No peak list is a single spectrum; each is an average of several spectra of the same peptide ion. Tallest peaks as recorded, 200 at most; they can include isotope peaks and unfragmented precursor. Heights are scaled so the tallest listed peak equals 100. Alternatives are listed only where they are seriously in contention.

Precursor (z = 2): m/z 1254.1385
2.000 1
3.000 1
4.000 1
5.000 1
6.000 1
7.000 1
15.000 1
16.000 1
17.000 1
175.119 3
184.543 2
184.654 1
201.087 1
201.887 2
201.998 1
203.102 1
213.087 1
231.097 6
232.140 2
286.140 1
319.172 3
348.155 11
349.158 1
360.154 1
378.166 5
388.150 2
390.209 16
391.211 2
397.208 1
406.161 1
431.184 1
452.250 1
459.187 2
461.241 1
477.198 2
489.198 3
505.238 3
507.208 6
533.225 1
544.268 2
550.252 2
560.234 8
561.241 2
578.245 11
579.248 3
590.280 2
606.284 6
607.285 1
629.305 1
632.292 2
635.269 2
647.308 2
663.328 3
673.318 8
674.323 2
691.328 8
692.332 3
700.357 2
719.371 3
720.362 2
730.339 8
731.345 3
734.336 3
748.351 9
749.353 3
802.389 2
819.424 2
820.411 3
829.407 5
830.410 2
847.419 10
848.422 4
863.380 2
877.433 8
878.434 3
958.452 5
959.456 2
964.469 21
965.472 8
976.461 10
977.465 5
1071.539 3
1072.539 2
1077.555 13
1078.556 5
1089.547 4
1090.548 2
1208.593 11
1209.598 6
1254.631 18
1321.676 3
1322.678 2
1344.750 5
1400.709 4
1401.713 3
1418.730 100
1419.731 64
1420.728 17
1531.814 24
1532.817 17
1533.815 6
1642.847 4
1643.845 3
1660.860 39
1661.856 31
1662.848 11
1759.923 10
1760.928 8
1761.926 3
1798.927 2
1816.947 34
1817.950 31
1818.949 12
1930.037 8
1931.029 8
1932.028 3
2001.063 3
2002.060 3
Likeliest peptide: TEFEALGVELPIMISGTITDASGR, probability 0.99
PTMs: none | Chemical formula: C109H179N27O38S | Matched intensity: 93% | Cleavages seen: 22 of 23 | Species: Escherichia coli | Residues the ladder does not order: T1-E2
Fragment assignments: 175.119 = y1, 201.087 = int. EA, 203.102 = a2, 213.087 = b2-H2O, 231.097 = b2, 232.140 = y2, 286.140 = int. GVE, 319.172 = y3, 348.155 = int. FEA, 349.158 = int. FEA isotope, 360.154 = b3-H2O, 378.166 = b3, 388.150 = int. EFE-H2O, 390.209 = y4, 391.211 = y4 isotope, 406.161 = int. EFE, 461.241 = int. FEAL, 477.198 = int. EFEA, 489.198 = b4-H2O, 505.238 = y5, 507.208 = b4, 550.252 = a5, 560.234 = b5-H2O, 561.241 = b5-H2O isotope, 578.245 = b5, 579.248 = b5 isotope, 606.284 = y6, 607.285 = y6 isotope, 663.328 = a6, 673.318 = b6-H2O, 674.323 = b6-H2O isotope, 691.328 = b6, 692.332 = b6 isotope, 719.371 = y7, 720.362 = a7, 730.339 = b7-H2O, 731.345 = b7-H2O isotope, 748.351 = b7, 749.353 = b7 isotope, 819.424 = a8, 820.411 = y8, 829.407 = b8-H2O, 830.410 = b8-H2O isotope, 847.419 = b8, 848.422 = b8 isotope, 877.433 = y9, 878.434 = y9 isotope, 958.452 = b9-H2O, 959.456 = b9-H2O isotope, 964.469 = y10, 965.472 = y10 isotope, 976.461 = b9, 977.465 = b9 isotope, 1071.539 = b10-H2O, 1072.539 = b10-H2O isotope, 1077.555 = y11, 1078.556 = y11 isotope, 1089.547 = b10, 1090.548 = b10 isotope, 1208.593 = y12, 1209.598 = y12 isotope, 1321.676 = y13, 1322.678 = y13 isotope, 1400.709 = y14-H2O, 1401.713 = y14-H2O isotope, 1418.730 = y14, 1419.731 = y14 isotope, 1420.728 = y14 2nd isotope, 1531.814 = y15, 1532.817 = y15 isotope, 1533.815 = y15 2nd isotope, 1642.847 = y16-H2O, 1643.845 = y16-H2O isotope, 1660.860 = y16, 1661.856 = y16 isotope, 1662.848 = y16 2nd isotope, 1759.923 = y17, 1760.928 = y17 isotope, 1761.926 = y17 2nd isotope, 1798.927 = y18-H2O, 1816.947 = y18, 1817.950 = y18 isotope, 1818.949 = y18 2nd isotope, 1930.037 = y19, 1931.029 = y19 isotope, 1932.028 = y19 2nd isotope, 2001.063 = y20, 2002.060 = y20 isotope

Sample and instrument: Origin (species): Escherichia coli. Which fragmentation method? HCD.